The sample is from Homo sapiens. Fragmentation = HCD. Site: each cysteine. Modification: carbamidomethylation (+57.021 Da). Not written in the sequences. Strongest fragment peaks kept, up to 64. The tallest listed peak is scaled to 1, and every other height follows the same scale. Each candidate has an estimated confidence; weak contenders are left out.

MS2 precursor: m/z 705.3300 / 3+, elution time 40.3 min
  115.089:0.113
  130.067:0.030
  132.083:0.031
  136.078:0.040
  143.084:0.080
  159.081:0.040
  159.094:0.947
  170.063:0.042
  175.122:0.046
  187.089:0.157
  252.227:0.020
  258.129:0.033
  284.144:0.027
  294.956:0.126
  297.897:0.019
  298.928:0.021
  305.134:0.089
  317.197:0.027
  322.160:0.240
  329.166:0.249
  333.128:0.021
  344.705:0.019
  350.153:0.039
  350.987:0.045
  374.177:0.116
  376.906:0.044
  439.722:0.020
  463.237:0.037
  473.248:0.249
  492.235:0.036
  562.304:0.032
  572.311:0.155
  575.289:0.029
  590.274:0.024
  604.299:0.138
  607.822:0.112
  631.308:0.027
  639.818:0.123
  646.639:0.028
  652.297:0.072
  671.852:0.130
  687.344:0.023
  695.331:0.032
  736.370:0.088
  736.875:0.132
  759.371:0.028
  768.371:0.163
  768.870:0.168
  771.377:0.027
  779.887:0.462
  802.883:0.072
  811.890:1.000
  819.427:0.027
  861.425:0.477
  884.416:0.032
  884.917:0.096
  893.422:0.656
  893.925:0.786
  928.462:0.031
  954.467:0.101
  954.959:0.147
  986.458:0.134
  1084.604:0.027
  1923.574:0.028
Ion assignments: y(1) (175.12); y(3) (317.20); y(5) (575.29); y(7)++ (439.72); y(10)++ (604.30); y(11)++ (639.82); y(13)++ (768.37); y(14)++ (811.89); y(15)++ (893.42); y(16)++ (986.46); b(2) (143.08); b(3) (329.17); b(4) (492.24); y(11)-CH4SO++ (607.82); y(11)-NH3++ (631.31); y(12)-NH3++ (695.33); y(13)-CH4SO++ (736.37); y(13)-H2O++ (759.37); y(14)-CH4SO++ (779.89); y(14)-H2O++ (802.88); y(15)-CH4SO++ (861.43); y(15)-H2O++ (884.42); y(15)-NH3++ (884.92); y(16)-CH4SO++ (954.47); a(2) (115.09); internal-AW (258.13); internal-WY-CO (322.16); internal-WY (350.15); imm Y (136.08); imm W (159.09); y(13)-CH4SO++ 13C (736.88); y(13)++ 13C (768.87); y(15)++ 13C (893.93)
Interpretation: AAWYSEQASIEM(+15.99)REEAAR (prob. 99%)
Mods: oxidation on M12
Calculated monoisotopic mass: 2112.9535 Da
Precursor mass error: +6.9 ppm
Intensity explained: 78%
Bonds covered: 10 of 17
Source protein: C-terminal-binding protein 1 (CTBP1, Q13363)
Position in protein: 316-333
Species: Homo sapiens
Neutral mass: 2112.968 Da
Residues the ladder does not order: E6-Q7, S9-E11, M12-R13